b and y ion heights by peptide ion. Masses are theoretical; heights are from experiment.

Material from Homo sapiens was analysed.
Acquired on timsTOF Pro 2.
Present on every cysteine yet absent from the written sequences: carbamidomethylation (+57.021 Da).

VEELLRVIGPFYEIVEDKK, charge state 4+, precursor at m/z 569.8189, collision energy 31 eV
229.118 100 b2
519.277 41 y4
584.329 49 b5
618.346 78 y5
627.366 27 b11++
731.430 52 y6
740.430 41 b6
839.499 34 b7
846.970 5 y14++
860.472 35 y7
1009.604 26 b9
1023.536 50 y8
1253.725 5 b11

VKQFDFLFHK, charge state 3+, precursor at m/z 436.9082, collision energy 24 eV
346.200 88 y5++
431.240 57 y3
541.277 100 y8++
544.324 15 y4
605.324 81 y9++
691.393 45 y5
806.420 71 y6

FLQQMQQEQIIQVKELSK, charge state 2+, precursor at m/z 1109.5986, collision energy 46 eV
347.229 55 y3
476.271 73 y4
517.277 38 b4
604.366 100 y5
831.493 62 y7
944.578 47 y8
1274.620 6 b10
1442.821 51 y12

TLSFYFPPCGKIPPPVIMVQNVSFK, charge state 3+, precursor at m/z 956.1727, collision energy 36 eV
381.213 33 y3
476.750 67 y8++
706.358 31 b12++
722.383 28 y6
728.405 100 y13++
759.371 50 b6
821.452 14 y7
877.505 4 y16++
957.521 39 y17++
958.013 14 b17++
1006.047 50 y18++
1054.573 49 y19++
1065.576 20 y9
1209.639 13 y21++
1243.652 20 b22++
1298.624 31 b11
1358.750 26 y12
1411.708 10 b12

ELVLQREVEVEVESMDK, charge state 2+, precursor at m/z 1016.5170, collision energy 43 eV
480.212 43 y4
609.255 58 y5
837.366 52 y7
868.489 100 b7
967.557 65 b8
1096.600 81 b9
1195.668 96 b10
1324.711 52 b11

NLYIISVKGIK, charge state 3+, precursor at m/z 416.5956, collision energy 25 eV
317.218 100 y3
445.313 44 y4
544.382 68 y5
631.414 92 y6
744.498 42 y7
857.582 63 y8
1020.645 19 y9

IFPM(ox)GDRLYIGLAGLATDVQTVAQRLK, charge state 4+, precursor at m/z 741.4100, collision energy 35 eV
260.197 67 y2
357.735 64 y6++
358.213 33 b3
408.259 40 y7++
472.288 41 y8++
473.744 79 b8++
521.822 70 y9++
544.357 47 y4
555.276 53 b9++
562.269 27 b5
579.336 66 y10++
615.394 56 y5
629.859 54 y11++
640.329 70 b11++
665.378 92 y12++
714.462 39 y6
721.920 27 y13++
750.431 58 y14++
760.900 69 b14++
785.949 70 y15++
815.510 42 y7
871.002 83 y17++
927.544 7 y18++
943.568 54 y8
1042.637 29 y9
1065.618 56 y20++
1109.545 58 b9
1143.668 100 y21++
1157.664 38 y10
1222.629 68 b10
1258.711 19 y11
1279.650 23 b11
1329.749 27 y12
1425.271 5 y26++
1570.891 50 y15

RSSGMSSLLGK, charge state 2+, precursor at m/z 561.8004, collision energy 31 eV
317.218 66 y3
388.194 57 b4
517.334 59 y5
604.366 100 y6
606.266 46 b6
693.298 80 b7
792.428 70 y8
806.383 61 b8
879.460 90 y9
919.467 61 b9
976.488 69 b10

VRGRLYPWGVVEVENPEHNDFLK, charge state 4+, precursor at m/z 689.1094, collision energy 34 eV
407.265 100 y3
451.722 78 y7++
500.248 85 y8++
557.270 83 y9++
592.838 52 b10++
621.791 44 y10++
636.335 50 y5
642.372 58 b11++
671.325 66 y11++
706.893 91 b12++
756.428 83 b13++
773.394 68 y6
785.381 85 y13++
820.949 66 b14++
877.970 86 b15++
902.437 64 y7
991.018 72 b17++
999.489 47 y8
1113.532 25 y9
1116.569 27 b19++

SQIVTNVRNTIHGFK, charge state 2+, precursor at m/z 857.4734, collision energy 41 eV
216.098 88 b2
351.203 47 y3
488.262 100 y4
898.510 51 b8
972.537 54 y8
1185.649 20 y10
1226.685 61 b11

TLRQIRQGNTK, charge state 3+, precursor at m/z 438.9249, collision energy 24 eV
248.160 39 y2
371.240 36 b3
408.738 40 y7++
419.225 30 y4
448.775 42 b7++
477.286 31 b8++
499.299 36 b4
534.307 100 b9++
547.283 36 y5
584.831 32 b10++
703.385 8 y6
768.484 16 b6